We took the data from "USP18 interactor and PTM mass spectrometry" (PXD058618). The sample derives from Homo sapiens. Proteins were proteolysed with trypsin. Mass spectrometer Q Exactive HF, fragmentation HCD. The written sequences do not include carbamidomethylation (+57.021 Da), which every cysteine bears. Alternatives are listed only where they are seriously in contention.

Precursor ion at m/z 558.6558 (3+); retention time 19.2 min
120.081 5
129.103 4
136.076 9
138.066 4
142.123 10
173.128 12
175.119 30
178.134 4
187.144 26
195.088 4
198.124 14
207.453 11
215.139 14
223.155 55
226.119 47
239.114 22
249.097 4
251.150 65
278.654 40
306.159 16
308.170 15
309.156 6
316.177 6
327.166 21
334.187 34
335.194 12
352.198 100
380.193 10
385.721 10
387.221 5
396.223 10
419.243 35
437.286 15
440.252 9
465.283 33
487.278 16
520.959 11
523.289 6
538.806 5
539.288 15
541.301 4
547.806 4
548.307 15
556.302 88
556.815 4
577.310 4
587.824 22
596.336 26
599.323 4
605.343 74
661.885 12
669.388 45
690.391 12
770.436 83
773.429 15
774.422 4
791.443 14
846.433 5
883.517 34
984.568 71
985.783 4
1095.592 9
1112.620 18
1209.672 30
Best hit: LTHLPQTLTIHLMR
Confidence in the match: 0.99
Elemental formula: C75H128N22O19S | Error: +0.5 ppm | Matched intensity: 88% | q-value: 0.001 | Protein's organism: Homo sapiens
Peak labels:
y1	175.119
a2	187.144
internal PQ-CO	198.124
b2	215.139
internal HL-CO	223.155
internal PQ	226.119
internal TH	239.114
internal HL	251.150
y4^2	278.654
y2	306.159
internal PQT-H2O	309.156
internal PQT	327.166
b3-H2O	334.187
y5^2	335.194
b3	352.198
y6^2	385.721
b7-H2O^2	387.221
b7^2	396.223
y3	419.243
a4	437.286
internal LPQT	440.252
b4	465.283
y12^3	487.278
y13^3	520.959
internal PQTLT	541.301
y9-H2O^2	547.806
y9-NH3^2	548.307
y4	556.302
y9^2	556.815
y10-H2O^2	596.336
y10^2	605.343
y11^2	661.885
y5	669.388
b6	690.391
y6	770.436
b7-H2O	773.429
b7-NH3	774.422
b7	791.443
y7	883.517
y8	984.568
y9-NH3	1095.592
y9	1112.620
y10	1209.672